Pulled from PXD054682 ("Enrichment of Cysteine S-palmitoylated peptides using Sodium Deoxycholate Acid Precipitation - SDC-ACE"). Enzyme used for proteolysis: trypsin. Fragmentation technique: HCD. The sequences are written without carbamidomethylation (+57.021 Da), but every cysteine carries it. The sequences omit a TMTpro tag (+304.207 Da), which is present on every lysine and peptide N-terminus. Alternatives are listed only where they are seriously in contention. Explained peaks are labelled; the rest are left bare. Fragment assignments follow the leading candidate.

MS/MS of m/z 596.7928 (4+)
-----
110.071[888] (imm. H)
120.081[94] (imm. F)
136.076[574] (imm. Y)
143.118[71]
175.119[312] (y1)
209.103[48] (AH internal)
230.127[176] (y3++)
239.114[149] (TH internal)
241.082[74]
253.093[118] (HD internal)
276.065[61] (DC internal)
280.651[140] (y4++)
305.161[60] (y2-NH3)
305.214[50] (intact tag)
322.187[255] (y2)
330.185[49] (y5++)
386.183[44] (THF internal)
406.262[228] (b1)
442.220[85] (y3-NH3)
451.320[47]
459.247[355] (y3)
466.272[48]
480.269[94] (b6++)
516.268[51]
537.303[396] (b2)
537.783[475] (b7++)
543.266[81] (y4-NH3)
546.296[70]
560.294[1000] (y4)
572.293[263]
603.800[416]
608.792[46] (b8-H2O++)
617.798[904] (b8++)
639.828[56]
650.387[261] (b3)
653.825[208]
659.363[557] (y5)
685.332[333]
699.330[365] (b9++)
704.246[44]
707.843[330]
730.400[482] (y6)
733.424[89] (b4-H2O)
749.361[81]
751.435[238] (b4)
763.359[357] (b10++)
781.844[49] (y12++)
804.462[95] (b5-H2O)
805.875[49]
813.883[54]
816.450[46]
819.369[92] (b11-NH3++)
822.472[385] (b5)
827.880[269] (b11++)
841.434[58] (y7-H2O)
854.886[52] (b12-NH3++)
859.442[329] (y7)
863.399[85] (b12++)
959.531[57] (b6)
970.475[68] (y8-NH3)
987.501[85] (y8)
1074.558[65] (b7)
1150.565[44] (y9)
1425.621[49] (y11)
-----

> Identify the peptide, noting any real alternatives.
TMLTAHDCYQEAVTHFR 99%

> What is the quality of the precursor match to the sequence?
By calculation the m/z is 596.7916, which means an error of +2.0 ppm.

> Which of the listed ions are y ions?
y1, y2, y3, y4, y5, y6, y7, y8, y9, y11 and y12.

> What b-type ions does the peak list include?
b1, b2, b3, b4, b5, b6, b7, b8, b9, b10, b11 and b12.